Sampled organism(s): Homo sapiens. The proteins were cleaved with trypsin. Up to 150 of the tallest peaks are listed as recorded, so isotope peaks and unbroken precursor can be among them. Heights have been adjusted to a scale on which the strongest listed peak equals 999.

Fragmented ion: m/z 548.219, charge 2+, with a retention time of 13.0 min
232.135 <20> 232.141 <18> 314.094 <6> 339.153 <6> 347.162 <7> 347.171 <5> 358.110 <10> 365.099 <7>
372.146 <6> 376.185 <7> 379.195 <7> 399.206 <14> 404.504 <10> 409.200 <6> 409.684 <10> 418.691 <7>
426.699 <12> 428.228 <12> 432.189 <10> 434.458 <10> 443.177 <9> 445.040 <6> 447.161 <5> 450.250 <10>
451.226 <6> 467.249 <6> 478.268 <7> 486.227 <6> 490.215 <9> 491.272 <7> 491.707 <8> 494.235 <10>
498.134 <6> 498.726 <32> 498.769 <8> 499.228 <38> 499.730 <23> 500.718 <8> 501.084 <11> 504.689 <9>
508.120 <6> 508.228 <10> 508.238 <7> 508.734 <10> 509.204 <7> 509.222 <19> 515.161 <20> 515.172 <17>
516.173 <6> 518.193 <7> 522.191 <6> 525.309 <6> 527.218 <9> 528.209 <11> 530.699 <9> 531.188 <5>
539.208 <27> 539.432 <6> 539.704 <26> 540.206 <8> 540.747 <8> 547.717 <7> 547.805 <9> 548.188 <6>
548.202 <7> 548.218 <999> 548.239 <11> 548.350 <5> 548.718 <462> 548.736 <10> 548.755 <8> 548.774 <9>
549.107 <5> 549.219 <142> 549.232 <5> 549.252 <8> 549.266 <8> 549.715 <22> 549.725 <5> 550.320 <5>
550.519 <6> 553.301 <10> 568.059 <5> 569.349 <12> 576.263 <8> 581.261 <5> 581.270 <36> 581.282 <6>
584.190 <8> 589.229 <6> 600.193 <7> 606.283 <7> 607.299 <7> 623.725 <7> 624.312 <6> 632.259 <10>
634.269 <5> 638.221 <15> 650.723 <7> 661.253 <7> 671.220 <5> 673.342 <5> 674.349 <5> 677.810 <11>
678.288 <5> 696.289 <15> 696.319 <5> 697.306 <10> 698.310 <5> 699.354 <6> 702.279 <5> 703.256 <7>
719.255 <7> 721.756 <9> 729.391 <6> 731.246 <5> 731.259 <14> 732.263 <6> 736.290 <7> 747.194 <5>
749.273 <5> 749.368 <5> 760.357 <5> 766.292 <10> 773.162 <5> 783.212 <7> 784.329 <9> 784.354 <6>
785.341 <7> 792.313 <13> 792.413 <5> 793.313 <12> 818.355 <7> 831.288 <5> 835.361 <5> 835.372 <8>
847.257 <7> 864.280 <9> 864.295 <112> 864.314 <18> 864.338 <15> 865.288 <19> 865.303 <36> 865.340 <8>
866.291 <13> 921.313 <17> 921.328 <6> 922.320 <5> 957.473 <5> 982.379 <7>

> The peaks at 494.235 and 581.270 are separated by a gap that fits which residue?
The separation is 87.035, consistent with serine (S) at residue mass 87.032.

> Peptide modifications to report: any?
Yes (phosphorylation on Y1).

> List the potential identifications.
* Y[Phospho]RDSFDGR 99%

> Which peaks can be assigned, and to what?
232.141 y2, 347.162 y3, 372.146 a2, 426.699 y7++, 494.235 y4, 498.134 b3-NH3, 499.228 precursor-H3PO4++, 499.730 precursor-H3PO4++ M+1, 515.161 b3, 539.208 precursor-H2O++, 548.218 precursor++, 548.718 precursor++ M+1, 581.270 y5, 584.190 b4-H2O, 678.288 y6-H2O, 696.289 y6, 731.259 b5-H2O, 732.263 b5-H2O M+1, 749.273 b5, 835.372 y7-NH3, 847.257 b6-NH3, 864.295 b6, 921.313 b7, 922.320 b7 M+1

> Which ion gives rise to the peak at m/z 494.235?
The ion y4 gives the peak at m/z 494.235; it corresponds to the last 4 residues (FDGR), charge 1+.

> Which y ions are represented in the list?
y2, y3, y4, y5, y6 and y7.